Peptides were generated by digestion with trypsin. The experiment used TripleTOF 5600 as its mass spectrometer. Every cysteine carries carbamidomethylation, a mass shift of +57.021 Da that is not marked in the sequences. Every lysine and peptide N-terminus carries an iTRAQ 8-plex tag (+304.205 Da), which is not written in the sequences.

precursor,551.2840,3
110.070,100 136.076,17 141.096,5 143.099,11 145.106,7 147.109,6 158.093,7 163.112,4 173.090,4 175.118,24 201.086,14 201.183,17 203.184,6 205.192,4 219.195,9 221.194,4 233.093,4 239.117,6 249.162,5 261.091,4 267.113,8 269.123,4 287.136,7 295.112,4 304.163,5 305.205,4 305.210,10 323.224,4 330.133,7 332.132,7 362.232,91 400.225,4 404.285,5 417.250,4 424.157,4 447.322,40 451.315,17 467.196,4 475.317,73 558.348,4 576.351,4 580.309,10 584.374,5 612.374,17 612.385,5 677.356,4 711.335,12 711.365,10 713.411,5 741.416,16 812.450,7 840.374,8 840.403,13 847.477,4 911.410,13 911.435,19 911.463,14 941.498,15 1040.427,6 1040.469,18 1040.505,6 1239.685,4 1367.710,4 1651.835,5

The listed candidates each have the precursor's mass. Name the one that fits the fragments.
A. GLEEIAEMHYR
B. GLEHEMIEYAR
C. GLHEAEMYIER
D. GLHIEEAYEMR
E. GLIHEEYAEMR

Choice C, GLHEAEMYIER. For the b and y ions, the match counts are 3 for A, 5 for B, 13 for C, 5 for D and 3 for E.

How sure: 99%
Fragment assignments:
110.07  immonium H
136.08  immonium Y
158.09  y1-17
173.09  internal EA-28
175.12  y1
201.09  internal EA
233.09  internal EM-28
261.09  internal EM
267.11  internal MY-28
287.14  y2-17
295.11  internal MY
304.16  y2
305.21  tag ion
362.23  b1
400.23  y3-17
417.25  y3
447.32  a2
475.32  b2
580.31  y4
584.37  a3
612.37  b3
741.42  b4
812.45  b5
840.40  y6
911.44  y7
941.50  b6
1040.47  y8
1651.84  p